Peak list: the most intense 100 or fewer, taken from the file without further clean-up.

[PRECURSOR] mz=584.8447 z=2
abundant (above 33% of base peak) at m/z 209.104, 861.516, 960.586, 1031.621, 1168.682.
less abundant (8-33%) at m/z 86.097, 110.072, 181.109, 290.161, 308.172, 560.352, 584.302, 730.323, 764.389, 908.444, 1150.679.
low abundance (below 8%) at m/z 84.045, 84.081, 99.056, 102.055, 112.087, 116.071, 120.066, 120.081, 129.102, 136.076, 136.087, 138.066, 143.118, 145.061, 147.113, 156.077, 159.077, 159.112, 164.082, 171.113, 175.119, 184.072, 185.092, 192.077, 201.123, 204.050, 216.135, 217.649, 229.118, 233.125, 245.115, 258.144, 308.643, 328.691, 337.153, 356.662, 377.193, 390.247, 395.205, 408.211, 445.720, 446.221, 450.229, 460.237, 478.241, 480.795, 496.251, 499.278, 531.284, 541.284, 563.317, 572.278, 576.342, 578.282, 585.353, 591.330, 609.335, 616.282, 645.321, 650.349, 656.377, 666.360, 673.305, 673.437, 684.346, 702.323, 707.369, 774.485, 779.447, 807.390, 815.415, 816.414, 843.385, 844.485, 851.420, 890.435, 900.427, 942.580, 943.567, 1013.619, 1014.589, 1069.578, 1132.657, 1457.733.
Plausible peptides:
1. HAVSTLGISKR (almost certain, 99%)
Cleavages seen: 9 of 10; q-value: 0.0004; Protein: Inactive hydroxysteroid dehydrogenase-like protein 1 (HSDL1, Q3SXM5); Residues: 278-288; Taxon: Homo sapiens; Neutral mass: 1167.675 Da
Assigned peaks:
84.08  immonium K-NH3
86.10  immonium L/I
110.07  immonium H
112.09  immonium R-NH3
143.12  int AV-CO
171.11  int AV
175.12  y1
181.11  a2
201.12  int IS
209.10  b2
216.14  int SK
258.14  int AVS
290.16  b3-H2O
308.17  b3
377.19  b4-H2O
390.25  y3
395.21  b4
478.24  b5-H2O
480.80  y9(2+)
496.25  b5
560.35  y5
591.33  b6-H2O
609.34  b6
666.36  b7
673.44  y6
774.49  y7
779.45  b8
844.49  y8-NH3
861.52  y8
942.58  y9-H2O
943.57  y9-NH3
960.59  y9
1013.62  y10-H2O
1014.59  y10-NH3
1031.62  y10
1168.68  parent

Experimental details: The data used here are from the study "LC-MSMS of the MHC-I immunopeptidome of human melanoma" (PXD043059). Source organism: Homo sapiens. Experimental condition: extract: MHC class I immunoprecipitated peptides. Digestion protocol: none (no protease). Source instrument: orbitrap.